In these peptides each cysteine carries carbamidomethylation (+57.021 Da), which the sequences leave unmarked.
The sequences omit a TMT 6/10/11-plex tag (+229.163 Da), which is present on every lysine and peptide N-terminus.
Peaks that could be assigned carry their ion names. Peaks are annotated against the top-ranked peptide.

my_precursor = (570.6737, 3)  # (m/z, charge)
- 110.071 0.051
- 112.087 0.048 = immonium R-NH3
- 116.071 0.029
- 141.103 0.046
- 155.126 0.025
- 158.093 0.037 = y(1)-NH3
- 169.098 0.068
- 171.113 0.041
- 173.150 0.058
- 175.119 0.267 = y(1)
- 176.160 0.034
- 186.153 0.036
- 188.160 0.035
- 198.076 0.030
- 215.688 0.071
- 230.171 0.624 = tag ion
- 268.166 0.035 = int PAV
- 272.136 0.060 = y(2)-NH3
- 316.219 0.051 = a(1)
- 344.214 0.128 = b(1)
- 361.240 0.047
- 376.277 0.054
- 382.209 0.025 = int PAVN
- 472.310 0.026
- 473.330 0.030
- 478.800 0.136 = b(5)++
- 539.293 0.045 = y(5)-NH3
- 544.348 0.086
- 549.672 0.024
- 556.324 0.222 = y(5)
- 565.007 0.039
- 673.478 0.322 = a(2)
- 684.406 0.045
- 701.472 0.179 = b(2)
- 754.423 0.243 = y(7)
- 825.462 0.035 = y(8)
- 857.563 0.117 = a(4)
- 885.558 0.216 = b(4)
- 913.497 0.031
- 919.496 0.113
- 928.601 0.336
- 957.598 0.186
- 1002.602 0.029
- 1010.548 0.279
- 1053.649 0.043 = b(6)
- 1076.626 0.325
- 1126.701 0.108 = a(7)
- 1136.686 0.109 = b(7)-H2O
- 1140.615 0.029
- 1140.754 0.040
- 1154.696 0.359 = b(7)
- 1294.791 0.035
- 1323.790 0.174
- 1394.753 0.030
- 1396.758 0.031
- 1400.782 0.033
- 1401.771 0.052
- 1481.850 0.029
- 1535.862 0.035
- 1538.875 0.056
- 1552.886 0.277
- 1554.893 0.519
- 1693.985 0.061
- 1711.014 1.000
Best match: NKPSAPTPAVNR
Confidence in the match: very strong
Modifications: only the fixed ones
Elemental formula: C69[13C]8H130N20[15N]2O21
Theoretical neutral mass: 1708.9990 Da
Matched intensity: 43%
Protein: 1-phosphatidylinositol 4,5-bisphosphate phosphodiesterase eta-1 (PLCH1, Q4KWH8)
Location: 1617-1628
Neutral mass: 1708.999 Da

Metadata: The material is from Homo sapiens. Recorded for this sample: strain: iPSC line with NKX2-1 GFP and SFTPC tdTomato reporters; material: iPSC-derived alveolar epithelial type 2 cells; genotype: doxycycline-inducible KRAS G12D in AAVS1; extract: whole proteome; tmt mix: doxycycline vs vehicle. The protease here was trypsin. Measured on Q Exactive HF-X. Processing: isotope clusters collapsed and converted to charge 1; other peaks left as measured.